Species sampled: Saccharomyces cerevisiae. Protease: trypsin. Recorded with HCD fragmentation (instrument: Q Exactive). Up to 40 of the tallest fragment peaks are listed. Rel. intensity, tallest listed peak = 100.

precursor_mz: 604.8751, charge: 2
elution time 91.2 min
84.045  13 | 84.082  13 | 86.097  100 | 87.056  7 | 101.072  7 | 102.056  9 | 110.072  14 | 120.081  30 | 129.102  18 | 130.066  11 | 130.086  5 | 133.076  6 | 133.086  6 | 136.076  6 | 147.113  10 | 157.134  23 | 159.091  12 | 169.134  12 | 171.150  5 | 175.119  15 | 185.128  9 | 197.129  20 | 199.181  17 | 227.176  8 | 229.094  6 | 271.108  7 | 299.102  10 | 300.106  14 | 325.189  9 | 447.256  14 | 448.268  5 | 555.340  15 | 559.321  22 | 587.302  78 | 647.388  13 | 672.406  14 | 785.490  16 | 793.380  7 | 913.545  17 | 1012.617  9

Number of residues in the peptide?
11 amino acid residues.

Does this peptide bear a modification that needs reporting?
No modifications to list.

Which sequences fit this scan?
VPVQILPSLSR
Confidence in the match: very strong, 99%

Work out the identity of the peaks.
imm L/I 86.097
y5 559.321
b2 197.129
y8 913.545
y7 785.490
y10++ 555.340
y1 175.119
y6 672.406
imm Q-NH3 84.045
a2 169.134
internal PVQ 325.189
y9 1012.617
imm Q 101.072
y8-H2O++ 448.268

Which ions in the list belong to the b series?
b2.

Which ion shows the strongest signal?
Ion: imm L/I. m/z: 86.097. Corresponds to the immonium ion of leucine or isoleucine.

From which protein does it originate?
Ribonuclease 3 (RNT1, Q02555), residues 86 to 96.

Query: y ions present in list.
y1, y5, y6, y7, y8, y9 and y10.